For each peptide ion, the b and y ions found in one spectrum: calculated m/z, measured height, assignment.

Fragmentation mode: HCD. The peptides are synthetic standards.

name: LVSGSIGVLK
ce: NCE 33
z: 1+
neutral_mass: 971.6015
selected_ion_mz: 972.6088
mz: [147.113, 213.160, 260.197, 300.192, 357.213, 359.265, 416.287, 444.245, 529.371, 557.329, 614.351, 616.403, 673.424, 713.419, 760.456, 859.525]
y: [16, 19, 35, 9, 14, 15, 100, 26, 27, 10, 54, 15, 24, 24, 52, 7]
ion: ["y1", "b2", "y2", "b3", "b4", "y3", "y4", "b5", "y5", "b6", "b7", "y6", "y7", "b8", "y8", "y9"]

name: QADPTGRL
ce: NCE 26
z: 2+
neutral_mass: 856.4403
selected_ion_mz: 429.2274
mz: [132.102, 200.103, 272.166, 288.203, 315.130, 329.680, 345.224, 363.680, 446.272, 543.325, 658.352, 729.389]
y: [10, 11, 77, 1, 7, 11, 19, 15, 21, 100, 38, 9]
ion: ["y1", "b2", "y5(2+)", "y2", "b3", "y6(2+)", "y3", "b7(2+)", "y4", "y5", "y6", "y7"]

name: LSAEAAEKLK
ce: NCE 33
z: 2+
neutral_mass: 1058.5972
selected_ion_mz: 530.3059
mz: [147.113, 201.123, 260.197, 272.160, 330.208, 388.292, 394.729, 430.248, 473.764, 517.334, 543.277, 588.372, 659.409, 672.320, 788.451, 800.415, 859.488, 913.499, 946.520]
y: [21, 47, 13, 7, 5, 26, 9, 41, 64, 21, 2, 49, 100, 2, 64, 15, 97, 6, 89]
ion: ["y1", "b2", "y2", "b3", "y6(2+)", "y3", "y7(2+)", "y8(2+)", "y9(2+)", "y4", "b6", "y5", "y6", "b7", "y7", "b8", "y8", "b9", "y9"]

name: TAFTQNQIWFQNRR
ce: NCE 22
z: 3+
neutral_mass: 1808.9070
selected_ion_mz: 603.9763
mz: [173.092, 320.160, 421.208, 453.738, 510.280, 574.310, 631.331, 695.360, 745.884, 819.418, 854.937]
y: [37, 7, 2, 2, 2, 3, 15, 25, 56, 100, 7]
ion: ["b2", "b3", "b4", "y6(2+)", "y7(2+)", "y8(2+)", "y9(2+)", "y10(2+)", "y11(2+)", "y12(2+)", "y13(2+)"]